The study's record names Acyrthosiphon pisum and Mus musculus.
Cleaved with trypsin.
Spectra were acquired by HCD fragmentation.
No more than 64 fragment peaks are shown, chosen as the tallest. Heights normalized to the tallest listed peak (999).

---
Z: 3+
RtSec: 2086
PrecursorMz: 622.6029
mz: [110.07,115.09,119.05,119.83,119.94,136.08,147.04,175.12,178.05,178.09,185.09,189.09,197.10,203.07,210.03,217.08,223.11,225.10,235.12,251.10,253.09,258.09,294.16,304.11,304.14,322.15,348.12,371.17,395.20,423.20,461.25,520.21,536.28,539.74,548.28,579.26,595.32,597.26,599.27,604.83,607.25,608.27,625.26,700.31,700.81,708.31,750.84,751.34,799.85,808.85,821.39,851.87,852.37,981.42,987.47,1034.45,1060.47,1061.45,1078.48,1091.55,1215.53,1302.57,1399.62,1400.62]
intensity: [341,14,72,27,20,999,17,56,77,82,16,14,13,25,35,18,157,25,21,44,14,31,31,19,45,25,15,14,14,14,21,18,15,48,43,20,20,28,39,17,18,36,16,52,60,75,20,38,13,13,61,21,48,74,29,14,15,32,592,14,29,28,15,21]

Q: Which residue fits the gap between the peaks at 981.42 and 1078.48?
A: Observed 97.06, residue mass 97.05, matched to proline (P).

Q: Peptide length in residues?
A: Residues: 16.

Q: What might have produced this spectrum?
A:
1. YSDTPSHPC(+57.02)LC(+57.02)SGTQR (confidence 99%)

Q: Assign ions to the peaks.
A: 110.07: immonium H; 136.08: immonium Y; 175.12: y1+; 185.09: PS internal; 189.09: DT-CO internal; 197.10: SH-CO internal; 203.07: SD internal; 217.08: DT internal; 223.11: a2+; 225.10: SH internal; 235.12: HP internal; 251.10: b2+; 258.09: PC(+57.02) internal; 304.11: SDT internal; 304.14: PSH-H2O internal; 322.15: PSH internal; 348.12: b3-H2O+; 371.17: PC(+57.02)L internal; 423.20: TPSH internal; 461.25: y4+; 539.74: y9++; 548.28: y5+; 599.27: y10-H2O++; 608.27: y10++; 700.31: y12++; 700.81: y12++ isotope; 708.31: y6+; 750.84: y13++; 821.39: y7+; 851.87: y15++; 981.42: y8+; 1060.47: y9-H2O+; 1061.45: y9-NH3+; 1078.48: y9+; 1215.53: y10+; 1302.57: y11+; 1399.62: y12+; 1400.62: y12+ isotope

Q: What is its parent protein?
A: Potassium channel subfamily K member 3 (Kcnk3, O35111, Mus musculus), residues 368 to 383.

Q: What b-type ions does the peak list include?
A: b2.